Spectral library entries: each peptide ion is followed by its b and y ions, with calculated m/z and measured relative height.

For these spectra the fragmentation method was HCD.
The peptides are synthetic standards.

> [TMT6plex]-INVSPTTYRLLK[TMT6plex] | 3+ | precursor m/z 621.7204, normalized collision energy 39
343.254	549	b1
376.276	919	y1
379.776	40	y4^2
457.297	559	b2
461.308	130	y5^2
489.360	749	y2
511.832	70	y6^2
556.366	549	b3
602.444	699	y3
610.882	350	y8^2
631.359	390	b9^2
643.398	999	b4
654.398	260	y9^2
687.901	90	b10^2
703.932	240	y10^2
744.443	130	b11^2
760.954	959	y11^2
841.498	190	b6
942.546	150	b7
1220.756	150	y8
1307.788	120	y9

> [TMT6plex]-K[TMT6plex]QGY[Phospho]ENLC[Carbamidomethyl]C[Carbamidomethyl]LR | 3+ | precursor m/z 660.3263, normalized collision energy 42
175.119	999	y1
288.203	160	y2
294.218	190	b1^2
358.247	100	b2^2
386.758	180	b3^2
448.234	130	y3
508.273	140	b4^2
572.794	140	b5^2
587.428	60	b1
608.264	190	y4
629.815	639	b6^2
686.357	140	b7^2
721.348	150	y5
766.373	40	b8^2
835.391	180	y6
902.930	60	b10^2
964.434	60	y7
1264.485	50	y9

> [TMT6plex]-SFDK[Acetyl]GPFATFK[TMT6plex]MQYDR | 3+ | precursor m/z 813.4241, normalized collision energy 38
175.119	989	y1
290.146	50	y2
317.202	310	b1
403.716	140	b5^2
452.242	50	b6^2
453.209	70	y3
464.271	140	b2
579.298	999	b3
581.268	70	y4
608.821	50	y7^2
694.863	90	y9^2
712.308	130	y5
749.403	330	b4
806.425	649	b5
816.924	110	y11^2
845.435	90	y12^2
930.487	250	y13^2
988.001	70	y14^2
1050.546	70	b7
1061.535	60	y15^2
1069.566	110	y6
1121.583	90	b8
1132.577	140	b15^2
1317.682	70	y8
1388.719	80	y9

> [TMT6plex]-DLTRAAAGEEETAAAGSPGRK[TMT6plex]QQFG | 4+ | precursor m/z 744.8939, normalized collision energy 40
223.108	127	y2
345.197	915	b1
358.219	338	b4^2
393.737	84	b5^2
429.256	113	b6^2
458.281	338	b2
464.774	155	b7^2
493.285	169	b8^2
496.796	28	y6^2
557.806	760	b9^2
559.329	267	b3
573.833	295	y8^2
617.349	113	y9^2
622.328	957	b10^2
645.859	197	y10^2
681.378	324	y11^2
686.849	999	b11^2
716.897	211	y12^2
737.373	816	b12^2
752.415	239	y13^2
772.891	577	b13^2
802.939	183	y14^2
808.410	422	b14^2
836.483	127	y5
843.928	113	b15^2
867.460	127	y15^2
872.439	155	b16^2
878.126	84	y24^3
928.541	42	b7
931.982	70	y16^2
1025.014	70	y18^2
1060.532	56	y19^2
1114.605	56	b9
1146.658	113	y8
1243.648	70	b10
1290.712	70	y10
1361.749	56	y11
1372.691	56	b11
1432.786	70	y12
1503.823	56	y13

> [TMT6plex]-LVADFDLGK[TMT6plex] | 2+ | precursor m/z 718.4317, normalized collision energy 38
343.254	999	b1
376.276	240	y1
433.297	430	y2
442.323	569	b2
513.360	220	b3
546.381	729	y3
628.387	649	b4
661.408	150	y4
775.455	70	b5
808.477	370	y5
890.482	450	b6
923.504	160	y6
994.541	280	y7
1003.566	90	b7
1060.588	50	b8
1093.609	240	y8

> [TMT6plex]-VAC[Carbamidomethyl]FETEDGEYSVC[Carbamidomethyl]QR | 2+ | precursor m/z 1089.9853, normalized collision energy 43
175.119	480	y1
303.178	140	y2
329.239	999	b1
400.276	529	b2
463.208	140	y3
560.306	480	b3
562.277	90	y4
649.309	90	y5
707.375	190	b4
812.372	210	y6
836.417	250	b5
937.465	80	b6
998.436	480	y8
1066.508	40	b7
1113.463	40	y9
1181.535	70	b8
1238.556	40	b9
1242.505	20	y10
1343.553	40	y11
1367.599	40	b10

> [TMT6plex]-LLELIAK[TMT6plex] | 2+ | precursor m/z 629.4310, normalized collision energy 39
343.254	999	b1
376.276	609	y1
447.313	809	y2
456.338	460	b2
560.397	460	y3
585.381	889	b3
673.481	490	y4
698.465	699	b4
802.524	440	y5
811.549	440	b5
882.586	150	b6
915.608	509	y6

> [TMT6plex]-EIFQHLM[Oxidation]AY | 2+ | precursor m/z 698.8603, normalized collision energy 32
182.081	10	y1
253.118	20	y2
359.213	40	b1
400.154	70	y3
442.745	799	b5^2
472.297	100	b2
499.287	400	b6^2
513.238	20	y4
572.805	629	b7^2
608.323	150	b8^2
619.365	190	b3
650.297	40	y5
747.424	999	b4
884.483	310	b5
997.567	100	b6

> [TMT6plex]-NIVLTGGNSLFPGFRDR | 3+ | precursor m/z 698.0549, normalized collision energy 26
175.119	999	y1
290.146	70	y2
344.213	110	b1
374.198	320	y6^2
447.733	220	y7^2
457.297	190	b2
504.275	60	y8^2
556.366	200	b3
633.323	60	y11^2
661.834	80	y12^2
669.450	200	b4
712.357	110	y13^2
747.390	470	y6
768.900	150	y14^2
770.497	140	b5
818.434	180	y15^2
874.976	120	y16^2
884.540	60	b7
894.458	100	y7
959.523	749	b16^2
1085.615	120	b9
1198.699	100	b10
1345.768	80	b11

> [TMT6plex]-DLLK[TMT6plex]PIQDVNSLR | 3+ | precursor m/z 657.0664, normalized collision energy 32
175.119	360	y1
288.203	30	y2
345.197	210	b1
375.235	30	y3
458.281	100	b2
464.815	999	b4^2
489.278	30	y4
513.342	40	b5^2
521.288	30	y9^2
569.884	220	b6^2
571.365	110	b3
588.346	529	y5
633.913	150	b7^2
691.426	959	b8^2
699.917	140	y10^2
703.373	70	y6
740.961	120	b9^2
756.459	90	y11^2
797.982	120	b10^2
813.001	180	y12^2
831.432	90	y7
841.498	150	b11^2
898.040	110	b12^2
928.623	30	b4
944.516	20	y8
1041.569	280	y9